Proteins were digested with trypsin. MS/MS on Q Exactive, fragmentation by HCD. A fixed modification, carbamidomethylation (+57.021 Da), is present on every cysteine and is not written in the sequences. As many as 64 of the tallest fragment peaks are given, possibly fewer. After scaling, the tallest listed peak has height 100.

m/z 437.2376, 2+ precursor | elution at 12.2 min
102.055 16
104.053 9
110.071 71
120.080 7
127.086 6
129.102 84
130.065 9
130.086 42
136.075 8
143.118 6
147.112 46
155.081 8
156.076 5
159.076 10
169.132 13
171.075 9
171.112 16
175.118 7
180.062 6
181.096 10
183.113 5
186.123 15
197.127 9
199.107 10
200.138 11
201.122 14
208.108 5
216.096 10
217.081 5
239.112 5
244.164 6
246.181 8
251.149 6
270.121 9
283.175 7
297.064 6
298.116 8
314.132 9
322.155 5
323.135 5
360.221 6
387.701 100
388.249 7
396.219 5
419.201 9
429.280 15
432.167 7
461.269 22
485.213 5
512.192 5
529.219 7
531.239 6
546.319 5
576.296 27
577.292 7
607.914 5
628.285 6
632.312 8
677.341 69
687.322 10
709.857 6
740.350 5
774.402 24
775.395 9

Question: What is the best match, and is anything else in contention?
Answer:
* VPTDTNVK [almost certain]

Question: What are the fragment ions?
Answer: 147.112 y_1; 246.181 y_2; 360.221 y_3; 461.269 y_4; 576.296 y_5; 677.341 y_6; 774.402 y_7; 387.701 y_7(2+); 197.127 b_2; 628.285 b_6; 129.102 y_1-18; 130.086 y_1-17; 169.132 a_2; 171.112 int(PT-28); 181.096 int(PT-18); 199.107 int(PT); 216.096 int(TN); 217.081 int(TD); 314.132 int(PTD); 432.167 int(TDTN); 529.219 int(PTDTN)

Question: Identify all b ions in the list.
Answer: b2 and b6.

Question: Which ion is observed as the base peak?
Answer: The identity of the m/z 387.701 peak is y_7(2+): the last 7 residues (PTDTNVK), charge 2+.

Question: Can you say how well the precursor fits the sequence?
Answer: By calculation the m/z is 437.2374, which means an error of +0.3 ppm.